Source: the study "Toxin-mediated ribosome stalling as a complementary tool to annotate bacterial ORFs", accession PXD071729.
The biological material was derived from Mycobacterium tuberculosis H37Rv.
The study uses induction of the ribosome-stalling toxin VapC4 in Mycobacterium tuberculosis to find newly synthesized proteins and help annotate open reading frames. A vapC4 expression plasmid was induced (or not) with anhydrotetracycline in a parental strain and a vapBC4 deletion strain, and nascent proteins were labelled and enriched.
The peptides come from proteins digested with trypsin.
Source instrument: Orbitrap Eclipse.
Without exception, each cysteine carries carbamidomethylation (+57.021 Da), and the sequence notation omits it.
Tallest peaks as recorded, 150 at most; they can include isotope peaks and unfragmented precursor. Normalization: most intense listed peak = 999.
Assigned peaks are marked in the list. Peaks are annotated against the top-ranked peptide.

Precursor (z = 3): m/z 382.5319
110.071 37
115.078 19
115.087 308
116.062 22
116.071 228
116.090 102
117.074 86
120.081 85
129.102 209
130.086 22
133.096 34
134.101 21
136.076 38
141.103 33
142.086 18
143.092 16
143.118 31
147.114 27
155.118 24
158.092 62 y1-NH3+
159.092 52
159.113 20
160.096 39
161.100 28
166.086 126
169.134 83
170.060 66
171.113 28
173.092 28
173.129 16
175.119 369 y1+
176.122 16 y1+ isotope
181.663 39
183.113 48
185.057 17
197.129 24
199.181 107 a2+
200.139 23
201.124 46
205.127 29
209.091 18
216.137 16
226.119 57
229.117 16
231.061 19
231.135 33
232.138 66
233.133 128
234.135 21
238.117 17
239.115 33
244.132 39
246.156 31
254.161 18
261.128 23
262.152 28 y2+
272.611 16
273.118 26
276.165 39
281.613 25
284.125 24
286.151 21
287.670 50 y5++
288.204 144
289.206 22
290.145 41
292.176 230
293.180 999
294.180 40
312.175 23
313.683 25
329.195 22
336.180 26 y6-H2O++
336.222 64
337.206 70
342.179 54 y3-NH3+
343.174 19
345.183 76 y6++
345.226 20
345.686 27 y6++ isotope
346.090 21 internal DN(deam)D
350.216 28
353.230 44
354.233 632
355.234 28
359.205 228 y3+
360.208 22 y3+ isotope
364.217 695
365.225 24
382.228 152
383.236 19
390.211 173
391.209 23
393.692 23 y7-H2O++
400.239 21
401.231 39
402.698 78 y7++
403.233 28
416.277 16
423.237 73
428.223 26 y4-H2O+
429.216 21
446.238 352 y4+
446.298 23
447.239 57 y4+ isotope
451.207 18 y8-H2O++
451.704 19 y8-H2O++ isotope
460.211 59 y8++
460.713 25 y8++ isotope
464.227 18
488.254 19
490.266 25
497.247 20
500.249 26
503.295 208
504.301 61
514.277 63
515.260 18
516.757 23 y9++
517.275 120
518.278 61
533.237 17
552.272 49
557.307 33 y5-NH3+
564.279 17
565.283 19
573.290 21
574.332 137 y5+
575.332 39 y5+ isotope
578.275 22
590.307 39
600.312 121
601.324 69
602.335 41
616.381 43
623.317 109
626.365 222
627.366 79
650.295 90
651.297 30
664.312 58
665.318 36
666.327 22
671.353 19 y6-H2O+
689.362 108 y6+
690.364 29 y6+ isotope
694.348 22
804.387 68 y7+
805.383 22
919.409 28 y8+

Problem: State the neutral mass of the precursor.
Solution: The expression (m/z − 1.00728) × 3 evaluates to 1144.574 Da.

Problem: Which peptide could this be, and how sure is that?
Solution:
  LLDN(deam)DKSPSR - confident, 99%

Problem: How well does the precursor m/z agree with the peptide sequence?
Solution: The error is +1.3 ppm relative to the theoretical m/z of 382.5314.

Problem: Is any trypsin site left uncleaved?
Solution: Missed cleavages: 1; C-terminal to K6.